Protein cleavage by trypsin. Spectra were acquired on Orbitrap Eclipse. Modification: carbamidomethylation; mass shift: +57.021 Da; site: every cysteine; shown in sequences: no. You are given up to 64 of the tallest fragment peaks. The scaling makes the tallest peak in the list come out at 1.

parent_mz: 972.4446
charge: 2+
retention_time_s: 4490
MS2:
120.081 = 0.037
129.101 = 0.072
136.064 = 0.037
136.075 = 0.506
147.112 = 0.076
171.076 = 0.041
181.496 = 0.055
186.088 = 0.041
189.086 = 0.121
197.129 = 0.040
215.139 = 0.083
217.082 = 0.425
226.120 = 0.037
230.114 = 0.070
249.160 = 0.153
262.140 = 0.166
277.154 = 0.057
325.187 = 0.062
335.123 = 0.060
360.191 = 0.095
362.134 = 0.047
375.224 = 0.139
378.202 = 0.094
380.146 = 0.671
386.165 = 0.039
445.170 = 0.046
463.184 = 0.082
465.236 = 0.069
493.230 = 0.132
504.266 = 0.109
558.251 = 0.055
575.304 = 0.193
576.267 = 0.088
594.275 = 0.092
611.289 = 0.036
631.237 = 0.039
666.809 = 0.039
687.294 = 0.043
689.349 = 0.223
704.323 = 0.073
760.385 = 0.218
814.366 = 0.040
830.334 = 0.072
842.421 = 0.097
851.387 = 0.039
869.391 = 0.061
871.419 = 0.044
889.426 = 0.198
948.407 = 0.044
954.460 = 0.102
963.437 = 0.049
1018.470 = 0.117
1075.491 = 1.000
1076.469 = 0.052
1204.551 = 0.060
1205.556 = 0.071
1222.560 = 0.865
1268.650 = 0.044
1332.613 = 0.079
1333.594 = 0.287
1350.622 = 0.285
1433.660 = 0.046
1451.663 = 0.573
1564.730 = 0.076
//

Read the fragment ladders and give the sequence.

The precursor has m/z 972.4446 and charge 2+, which gives a neutral mass of 1942.875 Da.

In the y series, reading runs from the C-terminus and begins at water plus a proton (19.018):
y1 147.112: +128.094 = K
y2 262.140: +115.028 = D
y3 375.224: +113.084 = L/I
y4 504.266: +129.042 = E
y5 575.304: +71.038 = A
y6 689.349: +114.045 = N
y7 760.385: +71.036 = A
y8 889.426: +129.041 = E
y9 1018.470: +129.044 = E
y10 1075.491: +57.021 = G
y11 1222.560: +147.069 = F
y12 1350.622: +128.062 = Q
y13 1451.663: +101.041 = T
Subtract the last y ion from the whole peptide (MH+): 492.22 = an open gap

b ladder (N-terminus first), start = proton (1.007):
b2 217.082: +216.075 = perhaps D + T, or E + S (order unknown)
b3 380.146: +163.064 = Y
b4 493.230: +113.084 = L/I
b5 594.275: +101.045 = T

So far the sequence reads {216.075}YLTQFGEEANAELDK, with masses in place of the unread parts. L stands for leucine or isoleucine, which have the same mass.

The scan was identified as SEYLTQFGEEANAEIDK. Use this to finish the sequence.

216.075: SE, 216.075 by calculation
The peptide's calculated mass is 1942.880 Da.

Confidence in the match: confident
Fragment assignments: 120.081: immonium F, 129.101: y1-H2O+, 136.075: immonium Y, 147.112: y1+, 186.088: int. AN, 189.086: a2+, 197.129: int. LT-H2O, 215.139: int. LT, 217.082: b2+, 230.114: int. TQ, 249.160: int. YL-CO, 262.140: y2+, 277.154: int. YL, 360.191: int. YLT-H2O, 362.134: b3-H2O+, 375.224: y3+, 378.202: int. YLT, 380.146: b3+, 386.165: int. EANA, 463.184: int. FGEE, 465.236: a4+, 493.230: b4+, 504.266: y4+, 575.304: y5+, 576.267: b5-H2O+, 594.275: b5+, 666.809: y12-H2O++, 689.349: y6+, 704.323: b6-H2O+, 760.385: y7+, 851.387: b7-H2O+, 871.419: y8-H2O+, 889.426: y8+, 963.437: precursor-H2O++, 1018.470: y9+, 1075.491: y10+, 1204.551: y11-H2O+, 1205.556: y11-H2O+ M+1, 1222.560: y11+, 1332.613: y12-H2O+, 1333.594: y12-NH3+, 1350.622: y12+, 1433.660: y13-H2O+, 1451.663: y13+